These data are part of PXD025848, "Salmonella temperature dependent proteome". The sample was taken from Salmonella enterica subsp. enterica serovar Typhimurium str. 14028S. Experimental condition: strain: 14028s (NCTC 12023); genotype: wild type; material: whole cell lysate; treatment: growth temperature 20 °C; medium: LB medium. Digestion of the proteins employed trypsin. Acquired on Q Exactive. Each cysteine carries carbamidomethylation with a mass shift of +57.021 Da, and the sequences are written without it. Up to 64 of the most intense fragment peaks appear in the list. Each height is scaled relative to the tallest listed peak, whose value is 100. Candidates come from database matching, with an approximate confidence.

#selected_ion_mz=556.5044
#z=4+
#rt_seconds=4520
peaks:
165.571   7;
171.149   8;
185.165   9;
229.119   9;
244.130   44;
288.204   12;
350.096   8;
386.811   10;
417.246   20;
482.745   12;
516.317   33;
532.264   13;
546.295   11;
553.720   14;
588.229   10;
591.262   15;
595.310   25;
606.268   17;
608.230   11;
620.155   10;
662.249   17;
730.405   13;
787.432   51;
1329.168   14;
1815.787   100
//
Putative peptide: MHVHDENNECGIGDVVEIR (90%)
Calculated mass: 2221.9845 Da
Precursor mass error: +1.8 ppm
Bond coverage: 7 of 18
Precursor neutral mass: 2221.988 Da
Order not fixed by the main ion series: M1-E9, C10-G11, D14-V15, I18-R19
What each peak is:
  787.432 y(7)
  516.317 y(4)
  417.246 y(3)
  662.249 b(11)^2
  553.720 b(9)^2
  730.405 y(6)
  288.204 y(2)